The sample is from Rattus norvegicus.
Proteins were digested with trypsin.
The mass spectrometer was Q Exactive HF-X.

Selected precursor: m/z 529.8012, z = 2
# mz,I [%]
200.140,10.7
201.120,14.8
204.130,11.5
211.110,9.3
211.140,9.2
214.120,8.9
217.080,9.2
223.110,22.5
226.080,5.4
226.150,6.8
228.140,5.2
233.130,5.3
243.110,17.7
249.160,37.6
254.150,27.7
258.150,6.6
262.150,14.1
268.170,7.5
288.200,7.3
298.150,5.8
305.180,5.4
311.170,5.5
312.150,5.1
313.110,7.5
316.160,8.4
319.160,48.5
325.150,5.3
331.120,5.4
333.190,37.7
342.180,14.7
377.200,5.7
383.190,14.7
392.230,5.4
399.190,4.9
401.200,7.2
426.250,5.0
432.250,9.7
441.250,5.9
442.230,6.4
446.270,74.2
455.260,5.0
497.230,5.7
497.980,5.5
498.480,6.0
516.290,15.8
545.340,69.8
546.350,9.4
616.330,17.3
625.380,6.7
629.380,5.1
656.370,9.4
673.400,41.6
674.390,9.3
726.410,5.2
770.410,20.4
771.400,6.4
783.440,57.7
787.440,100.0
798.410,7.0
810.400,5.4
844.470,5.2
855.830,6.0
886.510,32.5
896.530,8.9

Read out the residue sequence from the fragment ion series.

The uncharged mass of the precursor at m/z 529.8012 (2+) is 1057.588 Da.

From the C-terminus, the y series, with water plus one proton (19.018) as its origin:
y2 262.150: +243.132 = a mass that would fit D + K, or R + S
y3 333.190: +71.040 = A
y4 446.270: +113.080 = L/I
y5 545.340: +99.070 = V
y6 673.400: +128.060 = Q
y7 787.440: +114.040 = N
y8 886.510: +99.070 = V
What remains between the final y ion and the whole peptide (MH+)? 172.09 = a mass that would fit A + T

Putting the steps together: {172.09}VNQVLA{243.132}. This is not a full sequence. L is written for L/I.

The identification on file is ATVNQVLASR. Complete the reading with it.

172.09 Da is AT, whose residues add up to 172.085.
243.132 Da is SR, whose residues add up to 243.133.
The peptide's calculated mass is 1057.588 Da.

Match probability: 99%
Peak identities:
  787.44 y7
  446.27 y4
  545.34 y5
  673.40 y6
  333.19 y3
  886.51 y8
  254.15 b3-H2O
  770.41 y7-NH3
  243.11 internal NQ
  262.15 y2
  656.37 y6-NH3
  214.12 internal VN
  316.16 y3-NH3
  497.23 b5-NH3
  726.41 b7
  455.26 internal NQVL